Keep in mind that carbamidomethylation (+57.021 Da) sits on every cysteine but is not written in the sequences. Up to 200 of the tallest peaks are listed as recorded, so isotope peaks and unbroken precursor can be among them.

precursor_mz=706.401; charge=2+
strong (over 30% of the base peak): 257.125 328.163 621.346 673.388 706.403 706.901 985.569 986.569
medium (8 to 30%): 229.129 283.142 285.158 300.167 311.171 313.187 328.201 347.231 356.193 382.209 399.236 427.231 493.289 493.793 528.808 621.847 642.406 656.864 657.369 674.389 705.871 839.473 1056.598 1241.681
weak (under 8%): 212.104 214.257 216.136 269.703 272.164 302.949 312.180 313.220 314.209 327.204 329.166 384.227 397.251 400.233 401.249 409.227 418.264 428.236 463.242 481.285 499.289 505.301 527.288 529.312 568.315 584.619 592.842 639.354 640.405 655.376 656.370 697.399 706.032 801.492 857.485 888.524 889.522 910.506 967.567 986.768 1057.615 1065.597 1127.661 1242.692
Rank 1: VAGGAAPSKPASAK(lac)K
Assignment confidence: medium
Also possible: -
Assigned peaks:
347.231 y2
418.264 y3
505.301 y4
673.388 y6
801.492 y7
401.249 y7++
888.524 y8
985.569 y9
493.289 y9++
1056.598 y10
528.808 y10++
1127.661 y11
592.842 y12++
1241.681 y13
621.346 y13++
656.864 y14++
285.158 b4
356.193 b5
427.231 b6
655.376 y6-H2O
656.370 y6-NH3
967.567 y9-H2O
409.227 b6-H2O
328.201 a5
399.236 a6
697.399 prec-H2O++
706.403 prec++
216.136 int(SK)
257.125 int(AGGA)
272.164 int(AK(lac))
313.187 int(PSK)
384.227 int(APSK)
527.288 int(PASAK(lac))
428.236 b6 isotope
493.793 y9++ isotope
529.312 y10++ isotope
621.847 y13++ isotope
657.369 y14++ isotope
674.389 y6 isotope
706.901 prec++ isotope
889.522 y8 isotope
986.569 y9 isotope
1242.692 y13 isotope

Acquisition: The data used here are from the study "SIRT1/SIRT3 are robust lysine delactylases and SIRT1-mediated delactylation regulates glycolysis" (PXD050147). Sampled organism(s): Homo sapiens. Conditions of this sample: strain: HepG2; material: cells; health: hepatoblastoma; genotype: SIRT1 knockout; extract: lysine lactylation peptide enrichment (pan anti-Kla). Digestion of the proteins employed trypsin. Fragmentation was carried out by HCD, with Q Exactive HF as the instrument.